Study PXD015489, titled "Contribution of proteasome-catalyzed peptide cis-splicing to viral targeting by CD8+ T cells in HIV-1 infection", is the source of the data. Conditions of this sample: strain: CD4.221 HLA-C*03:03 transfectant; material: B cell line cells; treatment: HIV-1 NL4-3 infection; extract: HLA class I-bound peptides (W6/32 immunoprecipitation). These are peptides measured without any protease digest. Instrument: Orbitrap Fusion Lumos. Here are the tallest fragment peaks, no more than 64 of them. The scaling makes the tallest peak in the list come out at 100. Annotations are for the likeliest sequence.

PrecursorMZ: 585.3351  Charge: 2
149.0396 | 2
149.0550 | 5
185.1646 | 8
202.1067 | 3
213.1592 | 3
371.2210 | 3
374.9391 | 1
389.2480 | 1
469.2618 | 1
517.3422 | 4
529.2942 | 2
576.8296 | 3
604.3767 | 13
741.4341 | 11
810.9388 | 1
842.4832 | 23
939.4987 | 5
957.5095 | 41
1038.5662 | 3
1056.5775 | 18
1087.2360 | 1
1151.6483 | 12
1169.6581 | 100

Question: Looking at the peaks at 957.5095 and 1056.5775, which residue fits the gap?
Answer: Gap of 99.0680 observed, consistent with residue mass 99.0684 for valine (V).

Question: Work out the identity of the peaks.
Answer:
y(3): 389.2480
y(4): 517.3422
y(5): 604.3767
y(6): 741.4341
y(6)++: 371.2210
y(7): 842.4832
y(8): 957.5095
y(9): 1056.5775
b(2): 213.1592
b(8)++: 469.2618
b(9): 1038.5662
y(8)-H2O: 939.4987
a(2): 185.1646
prec: 1169.6581

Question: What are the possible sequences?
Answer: LVDTHSKRTL (secure)